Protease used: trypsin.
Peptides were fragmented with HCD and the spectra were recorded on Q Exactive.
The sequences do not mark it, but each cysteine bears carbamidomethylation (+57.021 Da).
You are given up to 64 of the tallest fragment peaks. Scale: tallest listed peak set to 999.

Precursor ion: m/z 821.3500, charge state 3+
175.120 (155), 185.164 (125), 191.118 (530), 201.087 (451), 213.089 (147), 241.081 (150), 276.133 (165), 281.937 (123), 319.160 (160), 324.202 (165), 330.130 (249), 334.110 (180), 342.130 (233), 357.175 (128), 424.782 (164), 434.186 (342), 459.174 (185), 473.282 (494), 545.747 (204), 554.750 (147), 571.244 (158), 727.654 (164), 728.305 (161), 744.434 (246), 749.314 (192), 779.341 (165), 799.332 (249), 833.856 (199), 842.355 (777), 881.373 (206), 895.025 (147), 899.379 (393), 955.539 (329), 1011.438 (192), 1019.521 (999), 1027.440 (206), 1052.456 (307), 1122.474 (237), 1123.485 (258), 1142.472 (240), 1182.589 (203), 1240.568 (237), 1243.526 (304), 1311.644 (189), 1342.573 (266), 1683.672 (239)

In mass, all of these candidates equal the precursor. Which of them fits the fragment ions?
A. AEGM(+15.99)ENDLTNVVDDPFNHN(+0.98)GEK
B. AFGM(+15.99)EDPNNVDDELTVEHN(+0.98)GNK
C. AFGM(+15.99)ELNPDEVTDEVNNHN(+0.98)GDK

C, sequence AFGM(+15.99)ELNPDEVTDEVNNHN(+0.98)GDK.

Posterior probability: 98%
Ion assignments: 191.118 [a2], 276.133 [b3], 319.160 [y3], 342.130 [int(PDE)], 357.175 [int(ELN)], 434.186 [y4], 571.244 [y5], 779.341 [b7], 799.332 [y7], 833.856 [y15-17(2+)], 842.355 [y15(2+)], 881.373 [y8-17], 899.379 [y16(2+)], 1011.438 [y18-18(2+)], 1027.440 [y9], 1122.474 [y20(2+)], 1142.472 [y10], 1243.526 [y11], 1342.573 [y12]